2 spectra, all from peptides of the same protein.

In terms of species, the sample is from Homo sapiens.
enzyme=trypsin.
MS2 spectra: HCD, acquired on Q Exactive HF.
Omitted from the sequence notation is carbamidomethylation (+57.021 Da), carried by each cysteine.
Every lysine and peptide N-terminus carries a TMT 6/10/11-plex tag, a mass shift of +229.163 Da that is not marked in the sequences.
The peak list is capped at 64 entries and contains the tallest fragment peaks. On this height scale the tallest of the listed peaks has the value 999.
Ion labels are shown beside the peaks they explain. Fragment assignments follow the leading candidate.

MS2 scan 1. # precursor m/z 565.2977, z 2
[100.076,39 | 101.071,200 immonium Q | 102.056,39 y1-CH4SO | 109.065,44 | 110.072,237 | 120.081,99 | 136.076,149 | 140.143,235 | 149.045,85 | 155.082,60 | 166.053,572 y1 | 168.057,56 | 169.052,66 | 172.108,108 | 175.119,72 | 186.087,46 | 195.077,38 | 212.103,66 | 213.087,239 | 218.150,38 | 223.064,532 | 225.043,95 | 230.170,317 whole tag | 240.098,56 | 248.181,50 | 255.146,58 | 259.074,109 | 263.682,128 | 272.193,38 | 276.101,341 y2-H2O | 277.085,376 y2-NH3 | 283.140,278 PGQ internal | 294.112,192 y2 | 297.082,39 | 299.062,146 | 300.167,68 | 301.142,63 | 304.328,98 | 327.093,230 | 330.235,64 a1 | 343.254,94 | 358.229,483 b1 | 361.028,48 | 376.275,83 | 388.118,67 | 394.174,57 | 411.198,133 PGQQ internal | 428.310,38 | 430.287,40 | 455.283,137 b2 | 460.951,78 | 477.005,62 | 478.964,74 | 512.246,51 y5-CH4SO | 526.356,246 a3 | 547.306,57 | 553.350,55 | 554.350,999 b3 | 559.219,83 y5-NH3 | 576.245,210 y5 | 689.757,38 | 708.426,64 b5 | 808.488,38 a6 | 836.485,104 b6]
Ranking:
#1 QPVPGQQM(ox): very high, 99%

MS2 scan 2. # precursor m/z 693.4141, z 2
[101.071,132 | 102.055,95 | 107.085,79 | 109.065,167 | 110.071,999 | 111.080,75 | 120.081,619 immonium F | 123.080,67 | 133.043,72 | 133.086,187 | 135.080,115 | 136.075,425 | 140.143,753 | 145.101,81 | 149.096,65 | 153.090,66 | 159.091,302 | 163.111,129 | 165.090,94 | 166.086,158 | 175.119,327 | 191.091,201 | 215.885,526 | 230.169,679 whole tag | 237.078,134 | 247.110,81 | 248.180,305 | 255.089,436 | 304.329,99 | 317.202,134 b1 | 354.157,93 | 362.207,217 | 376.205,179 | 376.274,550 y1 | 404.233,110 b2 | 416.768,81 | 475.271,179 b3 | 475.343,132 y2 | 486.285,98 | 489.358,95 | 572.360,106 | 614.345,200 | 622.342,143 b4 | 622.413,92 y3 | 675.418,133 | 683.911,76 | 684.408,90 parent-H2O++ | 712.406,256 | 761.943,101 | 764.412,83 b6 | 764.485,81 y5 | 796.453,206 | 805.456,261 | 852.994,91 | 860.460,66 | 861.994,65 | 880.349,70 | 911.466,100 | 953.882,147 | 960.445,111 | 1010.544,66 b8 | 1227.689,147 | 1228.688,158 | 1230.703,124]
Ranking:
#1 SSAFAAFVK: very high, 99%

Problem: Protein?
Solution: Complement C3 (C3, P01024).